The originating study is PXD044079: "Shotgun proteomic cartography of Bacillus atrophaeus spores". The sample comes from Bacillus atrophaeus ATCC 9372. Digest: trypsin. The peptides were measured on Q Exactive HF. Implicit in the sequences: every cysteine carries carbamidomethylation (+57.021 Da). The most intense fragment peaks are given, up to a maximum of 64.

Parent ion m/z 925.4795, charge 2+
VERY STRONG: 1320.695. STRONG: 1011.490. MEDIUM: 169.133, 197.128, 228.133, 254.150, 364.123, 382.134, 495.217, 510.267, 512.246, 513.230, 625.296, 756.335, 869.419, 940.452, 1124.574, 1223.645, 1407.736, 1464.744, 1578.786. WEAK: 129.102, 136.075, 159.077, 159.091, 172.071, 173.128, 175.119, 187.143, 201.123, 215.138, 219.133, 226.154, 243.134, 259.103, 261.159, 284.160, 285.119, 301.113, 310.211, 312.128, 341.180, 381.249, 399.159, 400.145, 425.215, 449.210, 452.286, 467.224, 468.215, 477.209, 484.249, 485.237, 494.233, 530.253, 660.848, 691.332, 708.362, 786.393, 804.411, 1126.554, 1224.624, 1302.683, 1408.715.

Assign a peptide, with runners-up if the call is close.
GTINGSPVIAAIMDSTFR (very strong, 99%)

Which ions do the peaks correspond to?
b2 159.077 | int(PV-28) 169.133 | int(NG) 172.071 | y1 175.119 | int(TI-28) 187.143 | int(PV) 197.128 | int(TI) 215.138 | int(IN) 228.133 | b3-18 254.150 | int(NGS) 259.103 | int(SPV) 284.160 | int(PVI) 310.211 | int(GSPV) 341.180 | int(PVIA) 381.249 | b5-18 425.215 | int(PVIAA) 452.286 | y4 510.267 | b6-18 512.246 | b6-17 513.230 | b6 530.253 | y5 625.296 | y12^2 660.848 | b8-18 708.362 | y6 756.335 | y7 869.419 | y8 940.452 | y9 1011.490 | y10 1124.574 | y11 1223.645 | y12-18 1302.683 | y12 1320.695 | y13 1407.736 | y14 1464.744 | y15 1578.786